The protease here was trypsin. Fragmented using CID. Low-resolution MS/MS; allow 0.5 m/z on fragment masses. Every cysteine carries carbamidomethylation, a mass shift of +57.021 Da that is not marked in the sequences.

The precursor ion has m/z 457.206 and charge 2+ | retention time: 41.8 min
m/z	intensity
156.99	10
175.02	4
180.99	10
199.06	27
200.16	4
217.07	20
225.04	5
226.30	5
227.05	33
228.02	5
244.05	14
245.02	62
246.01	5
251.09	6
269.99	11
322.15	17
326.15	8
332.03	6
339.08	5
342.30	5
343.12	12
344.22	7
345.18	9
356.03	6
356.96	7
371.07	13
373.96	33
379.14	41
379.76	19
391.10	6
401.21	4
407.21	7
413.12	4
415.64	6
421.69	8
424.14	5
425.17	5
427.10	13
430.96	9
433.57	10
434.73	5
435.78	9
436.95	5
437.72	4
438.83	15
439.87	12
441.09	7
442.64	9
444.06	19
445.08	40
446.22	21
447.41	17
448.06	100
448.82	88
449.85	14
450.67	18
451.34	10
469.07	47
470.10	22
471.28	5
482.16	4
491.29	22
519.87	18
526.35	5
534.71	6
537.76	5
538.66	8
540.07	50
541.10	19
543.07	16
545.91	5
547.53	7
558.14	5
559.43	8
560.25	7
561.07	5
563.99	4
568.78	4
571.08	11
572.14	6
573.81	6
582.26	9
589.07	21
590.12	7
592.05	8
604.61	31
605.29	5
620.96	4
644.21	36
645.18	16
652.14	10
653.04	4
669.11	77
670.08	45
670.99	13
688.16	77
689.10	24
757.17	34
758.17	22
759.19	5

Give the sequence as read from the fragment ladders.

Precursor: m/z 457.206; charge: 2+; neutral mass: 912.397 Da.

The y-ion series, read from the C-terminus, with a start of 19.018 (water plus a proton):
y1 175.02: +156.00 = R
y2 322.15: +147.13 = F
y3 469.07: +146.92 = F
y4 540.07: +71.00 = A
y5 669.11: +129.04 = E
Difference between MH+ and the last y ion: 244.29 = possibly D + E, or F + P, or L/I + M, or M(+15.99) + P (order not shown)

b ions, from the N-terminus, starting at a proton (1.007):
b2 245.02: +244.01 = possibly D + E, or F + P, or L/I + M, or M(+15.99) + P (order not shown)
b3 373.96: +128.94 = E
b4 445.08: +71.12 = A
b5 592.05: +146.97 = F
Last b -> MH+ - H2O (whole peptide): 303.34 = possibly F + R, or M(+15.99) + R (order not shown)

These singly charged ions give only part of the sequence: (244.01 Da)EAFFR.

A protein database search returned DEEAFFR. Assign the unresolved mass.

DE accounts for the 244.01 gap (calc. 244.070).
The whole peptide comes to 912.398 Da, against 912.397 measured.

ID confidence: 95%
Interpreted peaks: precursor-H2O++ at 448.06, y(5) at 669.11, b(2) at 245.02, y(4) at 540.07, y(3) at 469.07, y(5) iso1 at 670.08, b(4) at 445.08, b(2)-H2O at 227.05, b(3) at 373.96, a(2) at 217.07, y(4) iso1 at 541.10, y(2) at 322.15, y(1)-H2O at 156.99, y(5)-NH3 at 652.14, b(5) at 592.05, b(3)-H2O at 356.03, y(1) at 175.02, y(5)-NH3 iso1 at 653.04